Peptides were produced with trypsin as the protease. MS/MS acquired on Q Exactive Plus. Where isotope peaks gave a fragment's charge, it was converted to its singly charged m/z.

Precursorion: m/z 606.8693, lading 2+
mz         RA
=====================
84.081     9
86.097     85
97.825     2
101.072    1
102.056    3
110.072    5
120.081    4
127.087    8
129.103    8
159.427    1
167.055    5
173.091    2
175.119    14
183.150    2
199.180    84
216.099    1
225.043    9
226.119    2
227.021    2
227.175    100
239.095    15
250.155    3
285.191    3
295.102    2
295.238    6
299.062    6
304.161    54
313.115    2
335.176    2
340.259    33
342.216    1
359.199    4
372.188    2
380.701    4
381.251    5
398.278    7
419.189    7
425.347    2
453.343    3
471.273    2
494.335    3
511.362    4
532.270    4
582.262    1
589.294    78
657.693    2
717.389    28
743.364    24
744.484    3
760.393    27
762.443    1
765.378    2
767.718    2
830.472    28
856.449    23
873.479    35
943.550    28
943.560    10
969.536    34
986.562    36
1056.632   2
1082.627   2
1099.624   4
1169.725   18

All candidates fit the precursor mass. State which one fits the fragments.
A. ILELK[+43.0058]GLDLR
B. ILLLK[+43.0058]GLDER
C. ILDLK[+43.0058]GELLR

ILLLK[+43.0058]GLDER, candidate B.

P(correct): 0.90
Peak assignments: 175.119 -> y1 +R | 304.161 -> y2 +E | 419.189 -> y3 +D | 532.270 -> y4 +L | 589.294 -> y5 +G | 760.393 -> y6 +K[+43.0058] | 380.701 -> y6^2+ | 873.479 -> y7 +L | 986.562 -> y8 +L | 227.175 -> b2 +IL | 340.259 -> b3 +L | 453.343 -> b4 +L | 743.364 -> y6-NH3 | 372.188 -> y6-NH3^2+ | 856.449 -> y7-NH3 | 969.536 -> y8-NH3 | 1082.627 -> y9-NH3 | 199.180 -> a2 | 425.347 -> a4 | 285.191 -> int LK[+43.0058] | 398.278 -> int LLK[+43.0058] | 511.362 -> int LLLK[+43.0058] | 86.097 -> immonium L/I | 102.056 -> immonium E